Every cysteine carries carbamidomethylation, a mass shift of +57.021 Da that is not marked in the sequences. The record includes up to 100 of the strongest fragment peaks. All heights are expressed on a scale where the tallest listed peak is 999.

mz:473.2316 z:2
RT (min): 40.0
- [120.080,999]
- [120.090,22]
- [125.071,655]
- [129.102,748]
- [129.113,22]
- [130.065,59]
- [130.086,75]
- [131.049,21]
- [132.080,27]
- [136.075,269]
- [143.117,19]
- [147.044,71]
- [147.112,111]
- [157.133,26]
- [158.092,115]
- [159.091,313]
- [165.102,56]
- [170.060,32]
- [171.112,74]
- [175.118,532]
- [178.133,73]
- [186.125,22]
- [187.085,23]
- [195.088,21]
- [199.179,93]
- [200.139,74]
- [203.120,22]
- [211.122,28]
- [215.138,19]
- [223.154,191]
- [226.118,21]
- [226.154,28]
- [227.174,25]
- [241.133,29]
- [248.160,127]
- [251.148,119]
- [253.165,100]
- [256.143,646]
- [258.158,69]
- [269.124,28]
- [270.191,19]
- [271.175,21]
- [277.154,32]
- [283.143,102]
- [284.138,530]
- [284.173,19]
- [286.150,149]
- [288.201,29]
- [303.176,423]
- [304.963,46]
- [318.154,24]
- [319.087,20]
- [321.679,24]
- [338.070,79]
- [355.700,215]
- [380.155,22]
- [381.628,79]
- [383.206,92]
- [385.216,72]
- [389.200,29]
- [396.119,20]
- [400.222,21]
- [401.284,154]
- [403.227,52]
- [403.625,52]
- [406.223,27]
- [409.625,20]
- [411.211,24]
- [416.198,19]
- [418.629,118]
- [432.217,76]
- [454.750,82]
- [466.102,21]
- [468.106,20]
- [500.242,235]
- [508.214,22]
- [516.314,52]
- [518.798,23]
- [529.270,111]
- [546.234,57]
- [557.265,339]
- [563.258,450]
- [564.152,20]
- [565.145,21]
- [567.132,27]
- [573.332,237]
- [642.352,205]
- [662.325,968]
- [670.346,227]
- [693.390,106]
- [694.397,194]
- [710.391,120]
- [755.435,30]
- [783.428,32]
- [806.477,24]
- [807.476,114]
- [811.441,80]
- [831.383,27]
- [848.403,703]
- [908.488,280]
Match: PWVMEQR (secure, 99%)
Modified residues: none | Chemical formula: C42H64N12O11S | Calculated monoisotopic mass: 944.4538 Da | Precursor error: -5.5 ppm | Protein match: Protein O-GlcNAcase (Oga, Q9EQQ9) | Position in protein: 72-78 | Observed mass: 944.449 Da | Stretches of unproven order: none
Fragment assignments:
ion	m/z
y5	662.33
y6	848.40
a2	256.14
y1	175.12
b2	284.14
y4	563.26
y2	303.18
imm(W)	159.09
y2-NH3	286.15
y1-NH3	158.09
b3	383.21
y3	432.22
y4-NH3	546.23
y6-NH3	831.38
imm(R)	129.11

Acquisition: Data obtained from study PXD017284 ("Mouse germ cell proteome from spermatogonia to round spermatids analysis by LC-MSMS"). This sample is of Mus musculus origin. Experimental condition: material: male germ cells; fraction: fraction 3. The proteins were cleaved with trypsin. For these measurements the instrument was Q Exactive HF and fragmentation was done by HCD.